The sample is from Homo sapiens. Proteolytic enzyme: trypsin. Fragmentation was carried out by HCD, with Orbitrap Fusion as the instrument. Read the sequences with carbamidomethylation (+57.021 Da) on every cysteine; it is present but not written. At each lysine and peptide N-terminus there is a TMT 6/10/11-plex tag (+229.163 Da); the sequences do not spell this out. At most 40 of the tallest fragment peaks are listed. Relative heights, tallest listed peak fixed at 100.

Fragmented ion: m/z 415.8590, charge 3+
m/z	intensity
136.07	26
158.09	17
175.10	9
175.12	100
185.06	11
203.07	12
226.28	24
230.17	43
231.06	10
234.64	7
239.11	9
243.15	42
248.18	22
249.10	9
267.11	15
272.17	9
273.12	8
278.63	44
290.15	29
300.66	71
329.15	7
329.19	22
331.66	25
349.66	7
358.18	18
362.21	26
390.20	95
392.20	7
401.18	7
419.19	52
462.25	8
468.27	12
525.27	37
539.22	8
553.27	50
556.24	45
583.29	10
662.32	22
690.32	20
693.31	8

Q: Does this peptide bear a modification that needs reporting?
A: No modification to report.

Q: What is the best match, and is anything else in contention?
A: CYHHEDR [very strong]

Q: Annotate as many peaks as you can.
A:
136.07 imm(Y)
158.09 y1-NH3
175.12 y1
230.17 cleaved tag
239.11 int HE-CO
249.10 int HE-H2O
267.11 int HE
273.12 y2-NH3
278.63 y4++
290.15 y2
362.21 a1
390.20 b1
401.18 y3-H2O
419.19 y3
525.27 a2
539.22 y4-NH3
553.27 b2
556.24 y4
662.32 a3
690.32 b3
693.31 y5

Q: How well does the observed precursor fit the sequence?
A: That is an error of -0.6 ppm, since the calculated m/z is 415.8593.

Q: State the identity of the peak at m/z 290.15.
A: m/z 290.15 = y2; the last 2 residues (DR), charge 1+.

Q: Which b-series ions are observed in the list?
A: b1, b2 and b3.

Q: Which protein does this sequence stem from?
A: Zinc finger MIZ domain-containing protein 2 (ZMIZ2, Q8NF64), residues 471 to 477 (shared; other genes: 1).